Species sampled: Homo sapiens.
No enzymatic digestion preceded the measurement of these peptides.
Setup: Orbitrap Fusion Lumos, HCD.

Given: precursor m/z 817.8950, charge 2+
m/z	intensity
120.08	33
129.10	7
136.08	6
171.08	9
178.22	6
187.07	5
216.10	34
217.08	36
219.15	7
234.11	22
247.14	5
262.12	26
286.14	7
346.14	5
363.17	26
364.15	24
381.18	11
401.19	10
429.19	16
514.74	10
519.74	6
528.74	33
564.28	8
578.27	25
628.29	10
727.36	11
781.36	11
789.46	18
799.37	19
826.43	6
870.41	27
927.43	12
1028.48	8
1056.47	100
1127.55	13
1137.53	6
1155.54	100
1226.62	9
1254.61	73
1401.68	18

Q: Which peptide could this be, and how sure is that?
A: {"SFGHPSSVAGEVVFNT": "confident"}

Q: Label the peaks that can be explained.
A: 234.11 = y2; 381.18 = y3; 429.19 = b4; 799.37 = b8; 870.41 = b9; 927.43 = b10; 1056.47 = b11; 528.74 = b11++; 1155.54 = b12; 578.27 = b12++; 1254.61 = b13; 1401.68 = b14; 216.10 = y2-H2O; 217.08 = y2-NH3; 363.17 = y3-H2O; 364.15 = y3-NH3; 781.36 = b8-H2O; 519.74 = b11-H2O++; 1137.53 = b12-H2O; 401.19 = a4; 1028.48 = a11; 1127.55 = a12; 1226.62 = a13; 187.07 = int GE; 219.15 = int VF-CO; 247.14 = int VF; 262.12 = int FN; 286.14 = int GEV; 120.08 = Imm-F

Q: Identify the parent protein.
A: Carbamoyl-phosphate synthase [ammonia], mitochondrial (CPS1, P31327), residues 60 to 75.